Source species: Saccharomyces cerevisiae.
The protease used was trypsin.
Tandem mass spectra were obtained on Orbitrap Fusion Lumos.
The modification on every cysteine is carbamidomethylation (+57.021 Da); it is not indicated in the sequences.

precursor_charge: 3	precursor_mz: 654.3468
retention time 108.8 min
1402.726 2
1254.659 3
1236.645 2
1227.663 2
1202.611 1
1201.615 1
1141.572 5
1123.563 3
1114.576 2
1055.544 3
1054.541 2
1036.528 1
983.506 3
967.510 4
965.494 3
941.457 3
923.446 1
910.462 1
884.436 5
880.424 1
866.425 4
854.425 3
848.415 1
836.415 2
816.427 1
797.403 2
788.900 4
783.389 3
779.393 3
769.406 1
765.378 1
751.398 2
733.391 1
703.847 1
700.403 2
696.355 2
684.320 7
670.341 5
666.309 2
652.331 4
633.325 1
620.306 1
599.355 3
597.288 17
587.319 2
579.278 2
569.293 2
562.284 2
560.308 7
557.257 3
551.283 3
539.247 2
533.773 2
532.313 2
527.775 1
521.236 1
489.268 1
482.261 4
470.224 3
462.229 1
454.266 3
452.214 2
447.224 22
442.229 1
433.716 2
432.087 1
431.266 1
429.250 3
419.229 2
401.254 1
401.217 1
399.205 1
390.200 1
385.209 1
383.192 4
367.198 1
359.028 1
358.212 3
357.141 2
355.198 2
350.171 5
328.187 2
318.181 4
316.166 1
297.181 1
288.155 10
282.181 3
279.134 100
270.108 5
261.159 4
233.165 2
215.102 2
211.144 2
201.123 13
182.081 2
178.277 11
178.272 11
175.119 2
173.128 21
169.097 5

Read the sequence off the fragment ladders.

Precursor (3+) at m/z 654.3468: neutral mass 1960.019 Da.

y series, reading in from the C-terminus, initial value water plus a proton (19.018):
y1 182.081: +163.063 = Y
y2 279.134: +97.053 = P
y3 350.171: +71.037 = A
y4 447.224: +97.053 = P
y5 560.308: +113.084 = L/I
Whole peptide (MH+) minus the last y ion: 1400.72 = an unassigned stretch

b ladder from the N-terminus, baseline proton = 1.007:
b2 201.123: +200.116 = a gap that could be L/I + S, or T + V
b3 288.155: +87.032 = S
b4 385.209: +97.054 = P
b5 442.229: +57.020 = G
b6 557.257: +115.028 = D
b7 670.341: +113.084 = L/I
b8 769.406: +99.065 = V
b9 884.436: +115.030 = D
b10 983.506: +99.070 = V
b12 1141.572: +158.066 = a gap that could be A + S, or G + T
b13 1254.659: +113.087 = L/I

Across the two ladders, b 1254.659 to the complement of y 560.308: 147.07 = F

That gives [200.116]SPGDLVDV[158.066]LFLPAPY; these steps do not settle the rest. Read L as L or I.

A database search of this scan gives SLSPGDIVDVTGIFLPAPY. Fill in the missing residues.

200.116: SL, 200.116 by calculation
158.066: TG, 158.069 by calculation
The peptide's calculated mass is 1960.019 Da.

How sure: confident
Fragment ions: 169.097 is internal-PA; 173.128 is a2+; 182.081 is y1+; 201.123 is b2+; 211.144 is internal-LP; 215.102 is internal-VD; 233.165 is internal-IF-CO; 261.159 is internal-IF; 270.108 is internal-PGD; 279.134 is y2+; 282.181 is internal-LPA; 288.155 is b3+; 318.181 is internal-GIF; 328.187 is internal-DIV; 350.171 is y3+; 355.198 is internal-LSPG; 357.141 is internal-SPGD; 358.212 is internal-FLP; 367.198 is b4-H2O+; 383.192 is internal-PGDI; 385.209 is b4+; 419.229 is internal-TGIF; 429.250 is internal-FLPA; 431.266 is internal-GIFL; 442.229 is b5+; 447.224 is y4+; 482.261 is internal-PGDIV; 539.247 is b6-H2O+; 557.257 is b6+; 560.308 is y5+; 597.288 is internal-PGDIVD; 652.331 is b7-H2O+; 670.341 is b7+; 751.398 is b8-H2O+; 769.406 is b8+; 866.425 is b9-H2O+; 884.436 is b9+; 965.494 is b10-H2O+; 983.506 is b10+; 1123.563 is b12-H2O+; 1141.572 is b12+; 1236.645 is b13-H2O+; 1254.659 is b13+